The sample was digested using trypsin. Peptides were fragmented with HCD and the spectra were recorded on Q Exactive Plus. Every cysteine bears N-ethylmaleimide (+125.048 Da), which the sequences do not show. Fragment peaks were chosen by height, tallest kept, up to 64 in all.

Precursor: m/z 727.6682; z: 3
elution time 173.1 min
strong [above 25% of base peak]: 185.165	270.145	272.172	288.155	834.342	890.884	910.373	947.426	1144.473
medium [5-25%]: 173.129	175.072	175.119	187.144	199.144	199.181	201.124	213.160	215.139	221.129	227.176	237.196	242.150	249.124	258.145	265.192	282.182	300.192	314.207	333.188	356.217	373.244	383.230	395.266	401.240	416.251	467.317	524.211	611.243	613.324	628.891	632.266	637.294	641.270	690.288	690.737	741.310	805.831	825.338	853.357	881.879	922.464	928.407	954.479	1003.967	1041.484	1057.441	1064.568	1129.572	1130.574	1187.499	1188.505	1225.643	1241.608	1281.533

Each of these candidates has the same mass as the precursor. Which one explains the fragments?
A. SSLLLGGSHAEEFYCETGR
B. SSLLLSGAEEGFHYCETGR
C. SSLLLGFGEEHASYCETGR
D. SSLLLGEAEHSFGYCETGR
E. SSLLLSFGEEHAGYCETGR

D, which is SSLLLGEAEHSFGYCETGR.

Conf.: 99%
Annotation: 834.342 = y14++, 890.884 = y15++, 270.145 = b3-H2O, 288.155 = b3, 947.426 = y16++, 1144.473 = y9, 910.373 = y7, 401.240 = b4, 641.270 = y10++, 1057.441 = y8, 201.124 = int SL, 173.129 = int SL-CO, 1281.533 = y10, 227.176 = int LL, 175.119 = y1, 741.310 = y12++, 199.181 = int LL-CO, 825.338 = y14-H2O++, 690.288 = y5, 383.230 = b4-H2O, 881.879 = y15-H2O++, 373.244 = a4, 1003.967 = y17++, 333.188 = y3, 175.072 = b2, 314.207 = int SLL, 853.357 = y6, 805.831 = y13++, 632.266 = y10-H2O++